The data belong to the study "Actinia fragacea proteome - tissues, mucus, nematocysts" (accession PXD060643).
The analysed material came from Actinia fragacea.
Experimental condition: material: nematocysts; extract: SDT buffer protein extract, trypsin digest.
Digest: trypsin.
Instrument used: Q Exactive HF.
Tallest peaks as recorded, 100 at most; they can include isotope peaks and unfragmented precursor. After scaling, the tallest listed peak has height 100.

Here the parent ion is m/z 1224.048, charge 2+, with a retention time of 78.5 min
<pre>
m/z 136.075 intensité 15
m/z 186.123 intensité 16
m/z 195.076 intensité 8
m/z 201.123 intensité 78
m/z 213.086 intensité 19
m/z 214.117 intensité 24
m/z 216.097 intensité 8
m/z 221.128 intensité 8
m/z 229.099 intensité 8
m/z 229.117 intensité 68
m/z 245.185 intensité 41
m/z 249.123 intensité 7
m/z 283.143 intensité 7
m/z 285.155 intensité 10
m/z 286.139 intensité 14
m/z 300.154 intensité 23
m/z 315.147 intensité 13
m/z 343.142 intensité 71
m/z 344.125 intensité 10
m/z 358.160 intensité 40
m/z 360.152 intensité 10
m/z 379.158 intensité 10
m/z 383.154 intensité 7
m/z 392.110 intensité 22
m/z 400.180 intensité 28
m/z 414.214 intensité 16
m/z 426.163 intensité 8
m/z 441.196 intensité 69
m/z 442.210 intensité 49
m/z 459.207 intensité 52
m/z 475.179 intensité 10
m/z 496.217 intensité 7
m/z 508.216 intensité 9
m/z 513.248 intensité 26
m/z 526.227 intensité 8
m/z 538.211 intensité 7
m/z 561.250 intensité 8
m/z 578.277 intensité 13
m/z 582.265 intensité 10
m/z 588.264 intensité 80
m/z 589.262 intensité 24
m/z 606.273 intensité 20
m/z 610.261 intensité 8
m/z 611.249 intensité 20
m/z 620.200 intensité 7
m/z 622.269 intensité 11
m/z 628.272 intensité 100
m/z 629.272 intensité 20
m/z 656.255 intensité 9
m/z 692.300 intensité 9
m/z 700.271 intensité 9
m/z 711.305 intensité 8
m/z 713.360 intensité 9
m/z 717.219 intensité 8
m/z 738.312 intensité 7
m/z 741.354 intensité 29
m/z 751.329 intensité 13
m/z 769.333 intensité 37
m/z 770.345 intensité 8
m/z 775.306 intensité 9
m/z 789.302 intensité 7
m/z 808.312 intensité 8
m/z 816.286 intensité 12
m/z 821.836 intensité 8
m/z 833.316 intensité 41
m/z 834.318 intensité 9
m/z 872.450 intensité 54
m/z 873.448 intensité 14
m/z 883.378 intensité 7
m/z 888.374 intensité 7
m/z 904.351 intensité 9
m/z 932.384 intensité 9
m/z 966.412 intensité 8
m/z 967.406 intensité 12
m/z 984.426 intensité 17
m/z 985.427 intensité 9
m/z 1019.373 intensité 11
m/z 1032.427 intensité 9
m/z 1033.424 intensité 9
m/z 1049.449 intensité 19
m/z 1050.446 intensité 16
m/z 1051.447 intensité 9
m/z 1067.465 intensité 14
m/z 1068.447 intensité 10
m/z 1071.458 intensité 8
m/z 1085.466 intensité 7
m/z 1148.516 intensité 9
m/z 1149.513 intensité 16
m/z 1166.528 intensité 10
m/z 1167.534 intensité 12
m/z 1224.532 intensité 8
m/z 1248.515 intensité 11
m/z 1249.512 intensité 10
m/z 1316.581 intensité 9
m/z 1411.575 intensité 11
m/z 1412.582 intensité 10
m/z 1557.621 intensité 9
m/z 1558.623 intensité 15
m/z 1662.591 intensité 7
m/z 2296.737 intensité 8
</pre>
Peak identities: 136.075 is imm(Y), 186.123 is internal-NV-CO, 201.123 is a2, 214.117 is internal-NV, 216.097 is internal-NT, 221.128 is internal-TF-CO, 229.099 is internal-PM, 229.117 is b2, 245.185 is y2, 249.123 is internal-TF, 285.155 is internal-NVA, 286.139 is internal-VAD, 300.154 is internal-ADL, 343.142 is internal-PMN, 358.160 is b3, 379.158 is internal-YNT, 392.110 is internal-DEM[Oxidation], 400.180 is internal-NVAD, 441.196 is b4-H2O, 442.210 is internal-PMNV, 459.207 is b4, 513.248 is internal-PMNVA, 526.227 is internal-TFYN, 578.277 is a5, 588.264 is b5-H2O, 589.262 is b5-H2O iso1, 606.273 is b5, 628.272 is internal-PMNVAD, 629.272 is internal-PMNVAD iso1, 751.329 is b6-H2O, 769.333 is b6, 872.450 is y8, 873.448 is y8 iso1, 883.378 is b7, 966.412 is b8-H2O, 967.406 is b8-NH3, 984.426 is b8, 985.427 is b8 iso1, 1067.465 is b9-H2O, 1068.447 is b9-NH3, 1085.466 is b9, 1148.516 is y10, 1166.528 is b10-H2O, 1167.534 is b10-H2O iso1, 1411.575 is b12-NH3, 1412.582 is b12-NH3 iso1, 1557.621 is b13-H2O, 1558.623 is b13-NH3
Matches:
1) DIETFYNTTVDEM[Oxidation]PMNVADLI - very high, 99%
PTMs: oxidation on M13
Calculated monoisotopic mass: 2446.0920 Da
Backbone bonds with an ion: 11 of 20
Observed mass: 2446.081 Da
Order taken from the database: D1-I2, V10-D11, E12-M13, P14-D19